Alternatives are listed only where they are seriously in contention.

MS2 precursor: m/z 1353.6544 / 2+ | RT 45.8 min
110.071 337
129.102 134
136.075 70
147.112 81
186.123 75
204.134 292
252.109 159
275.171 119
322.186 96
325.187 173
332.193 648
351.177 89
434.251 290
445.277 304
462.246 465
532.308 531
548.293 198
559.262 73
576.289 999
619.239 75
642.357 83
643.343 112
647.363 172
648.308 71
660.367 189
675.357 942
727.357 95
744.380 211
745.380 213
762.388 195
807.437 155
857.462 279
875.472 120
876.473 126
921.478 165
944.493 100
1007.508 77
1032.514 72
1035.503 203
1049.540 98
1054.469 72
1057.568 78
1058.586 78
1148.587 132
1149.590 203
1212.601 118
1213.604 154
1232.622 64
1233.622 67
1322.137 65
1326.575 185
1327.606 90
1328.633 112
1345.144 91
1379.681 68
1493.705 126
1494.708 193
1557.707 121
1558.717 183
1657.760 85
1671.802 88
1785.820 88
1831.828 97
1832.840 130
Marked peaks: y_1 (147.112), y_3 (275.171), y_4 (332.193), y_5 (445.277), y_6 (532.308), y_7 (660.367), y_8 (807.437), y_9 (921.478), y_10 (1049.540), y_11 (1212.601), b_12 (1379.681), b_13 (1494.708), b_14 (1657.760), b_15 (1785.820), y_7-H2O (642.357), y_7-NH3 (643.343), y_10-NH3 (1032.514), a_2 (129.102), precursor-NH3 2+ (1345.144), immonium H (110.071), immonium Y (136.075), y_11 isotope (1213.604)
Putative peptide: VGQHNIS(fo)LC(cam)ITQDYQNFQSLGGAK
Estimated probability: 0.20
Also possible: VGQHNISLC(cam)IT(fo)QDYQNFQSLGGAK (0.10); something unlisted (0.70)
The doubt is over which residue is modified.
Measured neutral mass: 2705.294 Da

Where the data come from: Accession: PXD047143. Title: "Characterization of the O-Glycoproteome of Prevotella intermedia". The sample was sourced from Prevotella intermedia ATCC 25611 = DSM 20706. Sample details: strain: ATCC 25611. The peptides result from digestion with trypsin. The experiment used Orbitrap Fusion Lumos as its mass spectrometer.